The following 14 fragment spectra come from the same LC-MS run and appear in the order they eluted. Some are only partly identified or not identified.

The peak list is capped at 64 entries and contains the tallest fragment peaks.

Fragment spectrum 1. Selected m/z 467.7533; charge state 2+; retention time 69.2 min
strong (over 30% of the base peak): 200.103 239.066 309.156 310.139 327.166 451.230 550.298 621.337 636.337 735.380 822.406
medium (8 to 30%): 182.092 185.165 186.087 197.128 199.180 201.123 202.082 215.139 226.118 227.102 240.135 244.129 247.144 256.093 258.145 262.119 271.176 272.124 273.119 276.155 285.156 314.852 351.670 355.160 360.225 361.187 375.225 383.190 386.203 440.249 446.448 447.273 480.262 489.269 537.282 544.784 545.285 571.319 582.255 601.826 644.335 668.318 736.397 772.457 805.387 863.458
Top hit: AGAVFNVEK
Assignment confidence: 90%
Intensity explained: 12%; Taxon: Chlorobaculum tepidum
Peak assignments:
y2	276.155
y3	375.225
y4	489.269
y5	636.337
y8	863.458
b3	200.103
y2-H2O	258.145
b3-H2O	182.092
Further peaks fit a co-eluting peptide: LSNAVFER (2+, m/z 468.25): b2 201.123, b4 386.203, y3 451.230, y4 550.298, y5 621.337, y6 735.380, y7 822.406

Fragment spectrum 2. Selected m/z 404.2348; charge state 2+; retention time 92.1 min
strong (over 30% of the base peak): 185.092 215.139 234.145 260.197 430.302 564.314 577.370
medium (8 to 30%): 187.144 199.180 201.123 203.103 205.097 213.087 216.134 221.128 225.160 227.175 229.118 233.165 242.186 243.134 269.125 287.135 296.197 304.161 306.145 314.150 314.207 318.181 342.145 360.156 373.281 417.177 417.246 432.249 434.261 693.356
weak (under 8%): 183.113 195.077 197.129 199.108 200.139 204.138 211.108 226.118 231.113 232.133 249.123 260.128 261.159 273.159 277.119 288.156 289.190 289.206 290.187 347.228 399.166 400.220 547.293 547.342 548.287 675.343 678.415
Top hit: ETFGIIK
Assignment confidence: 99%
Intensity explained: 35%; Taxon: Chlorobaculum tepidum
Peak assignments:
y2	260.197
y3	373.281
y4	430.302
y5	577.370
y5++	289.190
y6	678.415
y2-H2O	242.186
b2-H2O	213.087
b3-H2O	360.156
b4-H2O	417.177
a2	203.103
int TFG	306.145
int FGI	318.181

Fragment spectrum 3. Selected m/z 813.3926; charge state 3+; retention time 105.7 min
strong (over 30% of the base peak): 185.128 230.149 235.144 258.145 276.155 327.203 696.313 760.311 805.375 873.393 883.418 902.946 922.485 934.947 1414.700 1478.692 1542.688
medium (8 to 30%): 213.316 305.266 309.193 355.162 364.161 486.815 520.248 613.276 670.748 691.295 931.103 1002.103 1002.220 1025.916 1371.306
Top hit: GGPSTGLPTKPEQSDLLM[+15.9949]AM[+15.9949]YGR
Assignment confidence: 60%
Peak assignments:
y5	613.276
y6	760.311
y7	873.393
y13	1542.688
y16++	934.947
y6-CH4SO	696.313
y8-CH4SO	922.485
y13-CH4SO	1478.692
y16-CH4SO++	902.946

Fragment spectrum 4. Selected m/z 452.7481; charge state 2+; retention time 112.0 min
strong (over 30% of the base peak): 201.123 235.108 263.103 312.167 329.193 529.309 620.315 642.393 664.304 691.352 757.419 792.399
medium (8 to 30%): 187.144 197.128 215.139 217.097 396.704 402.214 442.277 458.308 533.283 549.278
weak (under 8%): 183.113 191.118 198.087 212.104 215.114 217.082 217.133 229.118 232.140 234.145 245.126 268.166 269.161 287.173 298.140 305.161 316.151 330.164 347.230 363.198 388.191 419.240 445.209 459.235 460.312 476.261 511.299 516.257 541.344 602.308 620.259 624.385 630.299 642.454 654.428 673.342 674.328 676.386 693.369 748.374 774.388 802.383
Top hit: FDISLPGR
Assignment confidence: 99%
Intensity explained: 50%; Taxon: Chlorobaculum tepidum
Peak assignments:
y2	232.140
y3	329.193
y4	442.277
y5	529.309
y6	642.393
y7	757.419
b2	263.103
y2-NH3	215.114
y3-NH3	312.167
y5-H2O	511.299
y6-H2O	624.385
b4-H2O	445.209
a2	235.108
int IS-H2O	183.113
int IS	201.123
int DI	229.118
int LPG	268.166
int DIS-H2O	298.140
int DIS	316.151

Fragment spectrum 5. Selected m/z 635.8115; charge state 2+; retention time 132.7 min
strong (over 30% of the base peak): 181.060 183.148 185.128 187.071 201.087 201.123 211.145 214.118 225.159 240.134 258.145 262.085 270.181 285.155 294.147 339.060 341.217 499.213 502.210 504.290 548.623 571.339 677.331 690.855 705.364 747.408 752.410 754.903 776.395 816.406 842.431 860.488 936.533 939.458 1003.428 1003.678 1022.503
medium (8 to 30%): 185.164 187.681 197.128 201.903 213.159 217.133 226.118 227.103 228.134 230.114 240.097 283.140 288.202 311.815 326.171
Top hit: ALM[+15.9949]YVEEMLR
Assignment confidence: 90%
Intensity explained: 13%; Taxon: Chlorobaculum tepidum
Peak assignments:
y2	288.202
y5	677.331
y6	776.395
y7	939.458
b2	185.128

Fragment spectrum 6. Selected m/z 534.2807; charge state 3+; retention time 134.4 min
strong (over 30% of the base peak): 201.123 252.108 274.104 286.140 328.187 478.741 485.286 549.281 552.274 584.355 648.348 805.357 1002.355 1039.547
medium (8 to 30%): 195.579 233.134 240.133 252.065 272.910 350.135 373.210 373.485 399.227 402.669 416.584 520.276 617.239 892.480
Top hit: GIDLVFGGGHVGLM[+15.9949]GR
Assignment confidence: 90%
Intensity explained: 59%; Taxon: Chlorobaculum tepidum
Peak assignments:
y5	549.281
y6	648.348
y10++	478.741
y11++	552.274
b3	286.140
b4	399.227
y5-CH4SO	485.286
y6-CH4SO	584.355
y10-CH4SO	892.480
y11-CH4SO	1039.547
y11-CH4SO++	520.276
int GGH	252.108
int DLV	328.187

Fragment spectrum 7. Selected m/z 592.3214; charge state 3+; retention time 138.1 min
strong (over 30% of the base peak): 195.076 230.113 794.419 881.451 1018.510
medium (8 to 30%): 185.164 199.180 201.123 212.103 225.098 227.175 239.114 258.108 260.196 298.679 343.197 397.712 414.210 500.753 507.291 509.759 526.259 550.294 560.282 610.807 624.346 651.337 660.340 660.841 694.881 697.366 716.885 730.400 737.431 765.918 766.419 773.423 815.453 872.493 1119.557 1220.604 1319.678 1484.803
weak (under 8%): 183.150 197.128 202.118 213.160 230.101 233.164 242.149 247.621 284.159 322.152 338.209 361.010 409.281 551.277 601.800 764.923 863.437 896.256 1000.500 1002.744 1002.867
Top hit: TQLIVTTHSPFFIDR
Assignment confidence: 99%
Intensity explained: 70%; Taxon: Chlorobaculum tepidum
Peak assignments:
y3++	202.118
y4	550.294
y5	697.366
y6	794.419
y6++	397.712
y7	881.451
y8	1018.510
y8++	509.759
y9	1119.557
y9++	560.282
y10	1220.604
y10++	610.807
y11	1319.678
y11++	660.340
y12++	716.885
y13++	773.423
b2	230.113
b3	343.197
y7-H2O	863.437
y8-H2O	1000.500
y8-H2O++	500.753
y9-H2O++	551.277
y10-H2O++	601.800
y11-H2O++	651.337
b2-H2O	212.103
int IV-CO	185.164
int LI-CO	199.180
int VT	201.123
int IV	213.160
int HS	225.098
int LI	227.175
int TH	239.114
int QL	242.149
int HSP	322.152
y11++ 13C	660.841

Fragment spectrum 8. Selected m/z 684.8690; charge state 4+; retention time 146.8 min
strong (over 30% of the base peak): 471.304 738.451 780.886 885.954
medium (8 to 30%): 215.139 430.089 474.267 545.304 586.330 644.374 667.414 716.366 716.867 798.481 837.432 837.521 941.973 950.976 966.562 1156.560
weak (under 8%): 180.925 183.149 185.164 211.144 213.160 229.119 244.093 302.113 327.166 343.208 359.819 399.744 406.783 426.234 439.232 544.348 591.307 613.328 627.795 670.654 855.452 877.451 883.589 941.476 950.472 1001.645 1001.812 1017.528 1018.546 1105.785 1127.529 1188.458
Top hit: LGLKPSAAVEPLEEREPFEVAGLER
Assignment confidence: 90%
Intensity explained: 62%; Taxon: Chlorobaculum tepidum
Peak assignments:
y4	474.267
y5	545.304
y6	644.374
y9	1017.528
y12++	716.366
y13++	780.886
y14++	837.432
y15++	885.954
y16++	950.472
b7	667.414
b8	738.451
b9	837.521
b10	966.562
y16-H2O++	941.476
int PL-CO	183.149
int PL	211.144
int VE	229.119
int PSAA	327.166
int PSAAV	426.234
y12++ 13C	716.867
y16-H2O++ 13C	941.973
y16++ 13C	950.976
Further peaks fit a co-eluting peptide: ELNKEAGLWDVLVDPARK (3+, m/z 685.04): y4 471.304, y5 586.330, y7 798.481, b8 855.452, b10 1156.560

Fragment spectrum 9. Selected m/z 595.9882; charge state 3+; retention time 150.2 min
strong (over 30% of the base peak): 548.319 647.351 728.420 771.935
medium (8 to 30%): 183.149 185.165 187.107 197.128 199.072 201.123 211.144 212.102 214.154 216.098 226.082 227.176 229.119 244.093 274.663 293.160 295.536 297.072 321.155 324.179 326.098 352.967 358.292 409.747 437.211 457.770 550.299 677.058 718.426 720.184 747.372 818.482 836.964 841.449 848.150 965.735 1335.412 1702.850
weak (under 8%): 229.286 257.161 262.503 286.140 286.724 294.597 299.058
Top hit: NESPLRELEGLPLYR
Assignment confidence: 90%
Intensity explained: 45%; Taxon: Chlorobaculum tepidum
Peak assignments:
y4	548.319
y4++	274.663
y6	718.426
y12++	728.420
y13++	771.935
b2	244.093
y2-NH3	321.155
b2-H2O	226.082
a2	216.098
int PL-CO	183.149
int PL	211.144

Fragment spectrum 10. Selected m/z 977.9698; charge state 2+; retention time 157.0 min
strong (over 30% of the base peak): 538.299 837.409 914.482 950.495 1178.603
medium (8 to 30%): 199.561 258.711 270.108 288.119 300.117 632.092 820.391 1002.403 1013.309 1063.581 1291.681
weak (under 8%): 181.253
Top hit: ATDFDNLDLLPSDLSYR
Assignment confidence: 90%
Intensity explained: 70%; Taxon: Chlorobaculum tepidum
Peak assignments:
y4	538.299
y7	837.409
y8	950.495
y9	1063.581
y10	1178.603
y11	1291.681
b3	288.119
y7-NH3	820.391
b3-H2O	270.108
int PSD	300.117

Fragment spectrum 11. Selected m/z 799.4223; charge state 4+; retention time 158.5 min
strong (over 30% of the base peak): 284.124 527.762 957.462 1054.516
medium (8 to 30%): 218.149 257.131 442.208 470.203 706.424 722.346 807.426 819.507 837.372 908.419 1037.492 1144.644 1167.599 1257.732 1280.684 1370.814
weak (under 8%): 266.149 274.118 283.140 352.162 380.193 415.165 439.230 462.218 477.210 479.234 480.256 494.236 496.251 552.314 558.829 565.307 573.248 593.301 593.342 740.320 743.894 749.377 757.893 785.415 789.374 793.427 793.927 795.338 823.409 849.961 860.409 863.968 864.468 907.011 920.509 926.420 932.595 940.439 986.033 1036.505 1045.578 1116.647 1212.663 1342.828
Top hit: VAMPADWPNNLLIKDHVIIPPANNVEDAK
Assignment confidence: 90%
Intensity explained: 58%; Taxon: Chlorobaculum tepidum
Peak assignments:
y2	218.149
y4	462.218
y7	789.374
y8	860.409
y9	957.462
y9++	479.234
y10	1054.516
y10++	527.762
y11	1167.599
y12	1280.684
y22++	1212.663
y9-NH3	940.439
y10-H2O	1036.505
y10-NH3	1037.492
int PPA	266.149
int PAN	283.140
int PAD	284.124
int DHV	352.162
int PPAN	380.193
int MPAD	415.165
int PNNL	439.230
int PADW	470.203
int KDHV	480.256
int PPANN	494.236
int PANNV	496.251
int PNNLL	552.314
int PPANNV	593.301

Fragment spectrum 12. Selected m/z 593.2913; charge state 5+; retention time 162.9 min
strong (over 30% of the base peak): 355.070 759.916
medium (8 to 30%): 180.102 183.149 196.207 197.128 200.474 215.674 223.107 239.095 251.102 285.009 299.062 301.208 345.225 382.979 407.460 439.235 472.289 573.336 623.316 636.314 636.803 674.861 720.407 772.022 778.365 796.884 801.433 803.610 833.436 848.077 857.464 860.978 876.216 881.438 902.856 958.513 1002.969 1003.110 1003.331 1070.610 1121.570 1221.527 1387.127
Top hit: AVYSPLNDGHFGLGFEHYTHFTSPIR
Assignment confidence: 90%
Intensity explained: 19%; Taxon: Chlorobaculum tepidum
Peak assignments:
y4	472.289
y5	573.336
y6	720.407
y7	857.464
y8	958.513
y9	1121.570
y15++	881.438
y22+++	848.077
b18++	1002.969

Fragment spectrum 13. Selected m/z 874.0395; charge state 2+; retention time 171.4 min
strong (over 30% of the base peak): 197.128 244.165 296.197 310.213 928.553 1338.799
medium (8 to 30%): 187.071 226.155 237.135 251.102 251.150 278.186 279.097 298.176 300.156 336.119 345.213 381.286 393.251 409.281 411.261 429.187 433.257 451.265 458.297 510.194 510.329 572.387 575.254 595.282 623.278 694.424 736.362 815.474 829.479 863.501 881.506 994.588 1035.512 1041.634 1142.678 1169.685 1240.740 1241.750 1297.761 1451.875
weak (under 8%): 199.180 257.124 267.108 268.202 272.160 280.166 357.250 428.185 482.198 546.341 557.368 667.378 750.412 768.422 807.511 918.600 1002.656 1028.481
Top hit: VPVLPVTIVGSNLITPK
Assignment confidence: 99%
Intensity explained: 58%; Taxon: Chlorobaculum tepidum
Peak assignments:
y2	244.165
y3	345.213
y4	458.297
y8	829.479
y9	928.553
y10	1041.634
y11	1142.678
y12	1241.750
y13	1338.799
y14	1451.875
b2	197.128
b3	296.197
b4	409.281
b9	918.600
y2-H2O	226.155
b3-H2O	278.186
a3	268.202
a4	381.286
int PVT-H2O	280.166
int PVT	298.176
int PVL	310.213
int LPVT	411.261
int PVTIV	510.329

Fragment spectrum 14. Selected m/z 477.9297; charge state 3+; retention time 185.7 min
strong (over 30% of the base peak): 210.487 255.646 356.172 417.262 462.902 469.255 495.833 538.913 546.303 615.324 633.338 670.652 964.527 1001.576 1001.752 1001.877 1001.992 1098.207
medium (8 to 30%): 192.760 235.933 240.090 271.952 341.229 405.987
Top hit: RLFESLFAHLAGA
Assignment confidence: 90%
Intensity explained: 43%; Taxon: Chlorobaculum tepidum
Peak assignments:
b3	417.262
b4	546.303
b5	633.338
b8	964.527
b5-H2O	615.324
int FAH	356.172
int LFAH	469.255

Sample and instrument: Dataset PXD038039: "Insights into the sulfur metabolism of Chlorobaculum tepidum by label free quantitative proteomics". Source species: Chlorobaculum tepidum TLS. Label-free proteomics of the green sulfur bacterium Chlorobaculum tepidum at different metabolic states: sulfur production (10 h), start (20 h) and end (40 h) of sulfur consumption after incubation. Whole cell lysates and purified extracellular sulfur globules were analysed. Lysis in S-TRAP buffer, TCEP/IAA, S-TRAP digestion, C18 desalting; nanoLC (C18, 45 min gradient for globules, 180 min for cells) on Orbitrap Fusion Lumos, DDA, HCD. Sample conditions: material: whole cell lysate; time: 40 hours post incubation. Digestion enzyme: trypsin. Fragmented using HCD.